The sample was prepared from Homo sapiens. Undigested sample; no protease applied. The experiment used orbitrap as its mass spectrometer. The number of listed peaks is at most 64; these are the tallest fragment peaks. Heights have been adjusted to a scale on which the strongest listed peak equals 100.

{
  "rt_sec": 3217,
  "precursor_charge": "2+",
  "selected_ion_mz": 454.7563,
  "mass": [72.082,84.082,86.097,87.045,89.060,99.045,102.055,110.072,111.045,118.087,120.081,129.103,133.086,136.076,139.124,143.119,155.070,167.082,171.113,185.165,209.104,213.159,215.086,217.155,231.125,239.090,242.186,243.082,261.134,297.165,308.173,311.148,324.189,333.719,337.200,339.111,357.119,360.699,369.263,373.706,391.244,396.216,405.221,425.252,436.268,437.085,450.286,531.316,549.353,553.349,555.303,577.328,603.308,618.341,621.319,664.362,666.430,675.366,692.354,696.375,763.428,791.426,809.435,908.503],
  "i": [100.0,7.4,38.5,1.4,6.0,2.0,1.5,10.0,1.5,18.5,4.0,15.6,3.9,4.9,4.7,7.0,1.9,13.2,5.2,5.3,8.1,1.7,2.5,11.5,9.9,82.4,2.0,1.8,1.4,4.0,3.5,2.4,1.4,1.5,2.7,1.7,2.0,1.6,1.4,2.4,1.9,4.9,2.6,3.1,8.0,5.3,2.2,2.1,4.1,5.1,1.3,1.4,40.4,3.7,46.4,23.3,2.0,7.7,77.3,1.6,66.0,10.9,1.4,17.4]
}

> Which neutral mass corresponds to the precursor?
907.498 Da, obtained as 2 × (m/z − 1.00728).

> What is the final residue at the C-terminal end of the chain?
Valine, symbol V.

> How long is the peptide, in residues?
Peptide length = 8 residues.

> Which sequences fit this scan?
#1 [-17.0265]-QMLKHAVV (99%)

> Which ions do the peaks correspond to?
72.08 immonium V
84.08 immonium K-NH3
86.10 immonium L/I
110.07 immonium H
118.09 y1
143.12 int(AV-CO)
171.11 int(AV)
209.10 int(HA)
215.09 a2
217.16 y2
242.19 int(LK)
243.08 b2
308.17 int(HAV)
333.72 y6²⁺
337.20 int(KHA)
396.22 b7²⁺
425.25 y4
436.27 int(KHAV)
450.29 int(LKHA)
553.35 y5
603.31 b5-H2O
621.32 b5
664.36 a6
666.43 y6
692.35 b6
763.43 a7
791.43 b7
908.50 precursor